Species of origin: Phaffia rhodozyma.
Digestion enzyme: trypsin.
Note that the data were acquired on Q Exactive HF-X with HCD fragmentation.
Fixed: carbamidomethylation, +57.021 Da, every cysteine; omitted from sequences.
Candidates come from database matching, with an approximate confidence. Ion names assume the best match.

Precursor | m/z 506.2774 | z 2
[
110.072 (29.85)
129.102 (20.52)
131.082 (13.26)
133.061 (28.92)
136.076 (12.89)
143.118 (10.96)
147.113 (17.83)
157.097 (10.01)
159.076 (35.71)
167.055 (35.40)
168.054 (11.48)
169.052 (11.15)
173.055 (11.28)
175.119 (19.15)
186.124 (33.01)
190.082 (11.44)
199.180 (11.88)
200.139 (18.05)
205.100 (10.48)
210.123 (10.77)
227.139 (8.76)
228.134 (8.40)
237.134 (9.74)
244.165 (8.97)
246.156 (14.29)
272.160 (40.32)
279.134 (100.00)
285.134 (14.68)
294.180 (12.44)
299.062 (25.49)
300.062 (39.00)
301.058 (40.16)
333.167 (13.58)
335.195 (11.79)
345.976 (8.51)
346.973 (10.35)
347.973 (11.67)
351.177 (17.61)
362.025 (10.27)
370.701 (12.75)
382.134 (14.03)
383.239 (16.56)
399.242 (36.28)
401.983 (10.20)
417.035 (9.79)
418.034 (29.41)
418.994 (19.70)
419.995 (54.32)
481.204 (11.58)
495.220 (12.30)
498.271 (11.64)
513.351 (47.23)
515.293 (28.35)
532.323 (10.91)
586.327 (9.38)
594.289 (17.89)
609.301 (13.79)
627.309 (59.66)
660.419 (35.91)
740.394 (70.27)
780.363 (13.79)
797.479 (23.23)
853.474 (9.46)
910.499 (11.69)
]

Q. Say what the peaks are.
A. y1 147.11 | y3 383.24 | y4 498.27 | y5 627.31 | y6 740.39 | y6(2+) 370.70 | y7 853.47 | y8 910.50 | b2 159.08 | b3 272.16 | y1-H2O 129.10 | y5-H2O 609.30 | a2 131.08 | a3 244.17 | int(EDH) 382.13 | int(EDHV) 481.20 | int(IEDH) 495.22 | imm H 110.07

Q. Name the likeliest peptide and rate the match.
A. TGLIEDHVK
Reliability: 0.99
Other candidates: none
Apparently also in the isolation window: NVHFPLRK (2+), giving b3 351.18 | y4 513.35 | y5 660.42 | y6 797.48